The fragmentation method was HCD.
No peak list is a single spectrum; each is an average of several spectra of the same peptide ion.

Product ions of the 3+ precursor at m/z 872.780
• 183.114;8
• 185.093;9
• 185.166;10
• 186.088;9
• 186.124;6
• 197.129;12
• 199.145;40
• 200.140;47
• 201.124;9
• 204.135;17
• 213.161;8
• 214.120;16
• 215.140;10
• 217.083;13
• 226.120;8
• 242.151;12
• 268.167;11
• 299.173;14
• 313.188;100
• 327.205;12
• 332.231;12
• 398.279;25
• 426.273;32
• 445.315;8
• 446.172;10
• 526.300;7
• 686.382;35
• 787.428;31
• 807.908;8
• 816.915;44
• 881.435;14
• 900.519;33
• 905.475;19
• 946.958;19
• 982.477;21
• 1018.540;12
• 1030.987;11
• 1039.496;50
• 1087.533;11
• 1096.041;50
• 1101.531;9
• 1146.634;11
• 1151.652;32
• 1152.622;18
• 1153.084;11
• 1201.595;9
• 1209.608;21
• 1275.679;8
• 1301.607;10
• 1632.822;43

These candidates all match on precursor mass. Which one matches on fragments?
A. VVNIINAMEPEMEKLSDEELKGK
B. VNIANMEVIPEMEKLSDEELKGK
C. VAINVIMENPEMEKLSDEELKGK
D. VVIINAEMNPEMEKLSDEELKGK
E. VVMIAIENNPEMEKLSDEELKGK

VVNIINAMEPEMEKLSDEELKGK (A). The b and y ion matches total 17 for A, 11 for B, 9 for C, 13 for D and 12 for E.

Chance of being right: 99%
Ions assigned: 204.135: y2; 332.231: y3; 445.315: y4; 1018.540: y9; 1146.634: y10; 1275.679: y11; 1632.822: y14; 816.915: y14(2+); 881.435: y15(2+); 946.958: y16(2+); 982.477: y17(2+); 1039.496: y18(2+); 1096.041: y19(2+); 1209.608: y21(2+); 199.145: b2; 313.188: b3; 426.273: b4; 186.124: y2-18; 807.908: y14-18(2+); 1030.987: y18-17(2+); 1087.533: y19-17(2+); 398.279: a4; 183.114: LS-18 internal; 186.088: NA internal; 201.124: LS internal; 214.120: VN internal; 299.173: INA internal; 327.205: VNI internal; 446.172: NAME internal